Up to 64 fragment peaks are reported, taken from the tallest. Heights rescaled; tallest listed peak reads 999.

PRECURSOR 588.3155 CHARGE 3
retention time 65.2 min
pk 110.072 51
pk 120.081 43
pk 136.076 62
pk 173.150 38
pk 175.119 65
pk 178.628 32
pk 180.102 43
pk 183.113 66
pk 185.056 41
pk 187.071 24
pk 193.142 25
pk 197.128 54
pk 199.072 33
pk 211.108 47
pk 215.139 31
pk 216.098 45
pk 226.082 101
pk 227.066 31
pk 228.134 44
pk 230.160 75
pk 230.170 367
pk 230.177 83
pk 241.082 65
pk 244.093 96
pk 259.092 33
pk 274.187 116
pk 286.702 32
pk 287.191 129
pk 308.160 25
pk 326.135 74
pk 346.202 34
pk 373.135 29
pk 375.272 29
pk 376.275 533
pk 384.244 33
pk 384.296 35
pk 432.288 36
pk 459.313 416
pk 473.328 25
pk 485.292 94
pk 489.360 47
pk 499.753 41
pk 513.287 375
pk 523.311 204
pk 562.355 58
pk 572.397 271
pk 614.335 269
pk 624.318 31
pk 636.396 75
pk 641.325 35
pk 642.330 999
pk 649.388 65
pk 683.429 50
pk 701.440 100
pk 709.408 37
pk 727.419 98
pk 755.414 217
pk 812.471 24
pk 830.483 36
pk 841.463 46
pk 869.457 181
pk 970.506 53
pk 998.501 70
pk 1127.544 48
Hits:
- [TMT6plex]-GPEEINEELM[Oxidation]K[TMT6plex] (almost certain, 99%)
Modifications: a TMT 6/10/11-plex tag on the N-terminus, oxidation on M10 and a TMT 6/10/11-plex tag on K11
Monoisotopic mass: 1761.9224 Da
Precursor error: +1.3 ppm
Bond coverage: 10 of 10
Source protein: Cytosolic phospholipase A2 (PLA2G4A, P47712)
Position in protein: 247-257
Organism: Homo sapiens
Peak identities:
* 216.10 = internal NE-CO
* 226.08 = internal NE-H2O
* 228.13 = internal IN
* 230.17 = whole tag
* 241.08 = internal EE-H2O
* 244.09 = internal NE
* 259.09 = internal EE
* 287.19 = b1
* 373.14 = internal NEE
* 376.28 = y1
* 384.24 = b2
* 459.31 = y2-CH4SO
* 485.29 = a3
* 513.29 = b3
* 523.31 = y2
* 572.40 = y3-CH4SO
* 614.34 = a4
* 624.32 = b4-H2O
* 636.40 = y3
* 642.33 = b4
* 701.44 = y4-CH4SO
* 727.42 = a5
* 755.41 = b5
* 830.48 = y5-CH4SO
* 841.46 = a6
* 869.46 = b6
* 970.51 = a7
* 998.50 = b7
* 1127.54 = b8

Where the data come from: The origin of the sample is Homo sapiens. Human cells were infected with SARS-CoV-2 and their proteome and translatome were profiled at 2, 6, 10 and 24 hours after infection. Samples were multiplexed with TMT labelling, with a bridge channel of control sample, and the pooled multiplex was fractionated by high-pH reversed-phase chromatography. Sample conditions: run type: fraction series; material: cells; fraction: 2. Proteolysis was carried out with trypsin. Instrument and fragmentation method: Q Exactive HF, HCD.